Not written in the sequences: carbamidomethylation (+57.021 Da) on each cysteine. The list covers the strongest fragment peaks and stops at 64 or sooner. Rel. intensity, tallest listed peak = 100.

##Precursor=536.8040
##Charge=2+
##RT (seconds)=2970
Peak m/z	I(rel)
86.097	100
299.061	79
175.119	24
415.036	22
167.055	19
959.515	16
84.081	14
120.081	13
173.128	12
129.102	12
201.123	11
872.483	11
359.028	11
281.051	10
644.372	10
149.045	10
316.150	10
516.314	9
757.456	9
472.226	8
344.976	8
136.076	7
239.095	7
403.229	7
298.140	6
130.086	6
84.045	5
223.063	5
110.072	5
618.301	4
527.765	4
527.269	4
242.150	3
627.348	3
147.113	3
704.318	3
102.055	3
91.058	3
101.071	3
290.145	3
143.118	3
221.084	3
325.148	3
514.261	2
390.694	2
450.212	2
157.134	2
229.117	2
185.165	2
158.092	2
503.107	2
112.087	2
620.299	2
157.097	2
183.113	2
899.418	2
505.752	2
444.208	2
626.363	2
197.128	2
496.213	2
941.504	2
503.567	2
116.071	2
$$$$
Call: ISDLQILDR, very strong, 99%
Mods: none | Formula: C46H81N13O16 | Theoretical neutral mass: 1071.5924 Da | Explained intensity: 47% | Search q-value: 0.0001
Peak labels: 175.119 -> y1, 290.145 -> y2, 403.229 -> y3, 516.314 -> y4, 644.372 -> y5, 757.456 -> y6, 872.483 -> y7, 959.515 -> y8, 201.123 -> b2, 316.150 -> b3, 158.092 -> y1-NH3, 626.363 -> y5-H2O, 627.348 -> y5-NH3, 941.504 -> y8-H2O, 183.113 -> b2-H2O, 298.140 -> b3-H2O, 173.128 -> a2, 229.117 -> DL internal, 242.150 -> LQ internal, 444.208 -> SDLQ internal, 84.045 -> Imm-Q-NH3, 86.097 -> Imm-L/I, 101.071 -> Imm-Q, 112.087 -> Imm-R-NH3

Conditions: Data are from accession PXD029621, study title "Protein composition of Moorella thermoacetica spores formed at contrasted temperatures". The biological material was derived from Moorella thermoacetica ATCC 39073. Sample conditions: strain: ATCC 39073; material: spores; treatment: sporulation at 55 °C; medium: meat liver agar; extract: total spore protein extract. Protease for the digest: trypsin. The mass spectrometer used was Exactive Plus, with HCD as the fragmentation method.